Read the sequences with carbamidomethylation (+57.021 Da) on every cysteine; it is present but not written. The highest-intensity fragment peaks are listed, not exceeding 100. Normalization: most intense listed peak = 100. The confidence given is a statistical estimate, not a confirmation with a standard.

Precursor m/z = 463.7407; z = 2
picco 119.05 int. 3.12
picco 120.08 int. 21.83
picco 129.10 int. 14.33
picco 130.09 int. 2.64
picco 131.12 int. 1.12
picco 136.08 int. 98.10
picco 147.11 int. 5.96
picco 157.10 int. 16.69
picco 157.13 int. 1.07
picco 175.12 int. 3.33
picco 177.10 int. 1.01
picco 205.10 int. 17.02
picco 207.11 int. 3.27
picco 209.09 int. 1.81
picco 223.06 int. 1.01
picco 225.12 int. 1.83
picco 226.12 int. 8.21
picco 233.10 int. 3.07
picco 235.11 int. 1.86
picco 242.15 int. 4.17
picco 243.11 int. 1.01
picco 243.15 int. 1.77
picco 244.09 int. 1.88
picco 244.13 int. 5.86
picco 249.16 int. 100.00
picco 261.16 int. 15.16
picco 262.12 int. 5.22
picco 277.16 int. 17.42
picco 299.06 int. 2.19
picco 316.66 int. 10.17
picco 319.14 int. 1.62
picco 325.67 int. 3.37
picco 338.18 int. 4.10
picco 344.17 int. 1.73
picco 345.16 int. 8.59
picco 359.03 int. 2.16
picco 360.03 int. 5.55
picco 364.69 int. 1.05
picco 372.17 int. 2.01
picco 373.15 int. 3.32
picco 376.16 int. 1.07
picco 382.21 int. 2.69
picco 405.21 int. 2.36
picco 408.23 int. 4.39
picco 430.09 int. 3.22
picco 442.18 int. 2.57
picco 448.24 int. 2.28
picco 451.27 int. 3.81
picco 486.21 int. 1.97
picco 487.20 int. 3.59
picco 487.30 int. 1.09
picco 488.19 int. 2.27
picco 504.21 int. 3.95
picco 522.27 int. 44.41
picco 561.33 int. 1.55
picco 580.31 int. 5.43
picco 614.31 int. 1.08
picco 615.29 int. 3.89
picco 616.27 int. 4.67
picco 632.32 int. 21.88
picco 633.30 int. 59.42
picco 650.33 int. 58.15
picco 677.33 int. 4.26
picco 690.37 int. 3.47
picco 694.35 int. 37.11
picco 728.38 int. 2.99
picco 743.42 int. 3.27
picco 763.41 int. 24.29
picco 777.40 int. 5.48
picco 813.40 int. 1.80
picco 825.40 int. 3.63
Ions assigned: 120.08: imm F; 129.10: y_1-H2O; 130.09: y_1-NH3; 136.08: imm Y; 147.11: y_1; 242.15: LQ internal; 243.11: QGG internal; 243.15: y_2-H2O; 244.13: y_2-NH3; 249.16: a_2; 261.16: y_2; 262.12: FN internal; 277.16: b_2; 319.14: GFN internal; 325.67: y_6++; 376.16: GGFN internal; 382.21: y_7++; 405.21: b_3; 408.23: y_3; 522.27: y_5; 633.30: y_6-NH3; 650.33: y_6; 763.41: y_7
Top candidate: YLQGGFNK
Est. probability: 0.99
PTMs: none
Matched intensity: 68%
Protein: Dual specificity protein phosphatase 7 (DUSP7, Q16829)
Location: 170-177
Taxon: Homo sapiens
Order taken from the database: none

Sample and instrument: Sample organism: Homo sapiens. Fragmentation: HCD.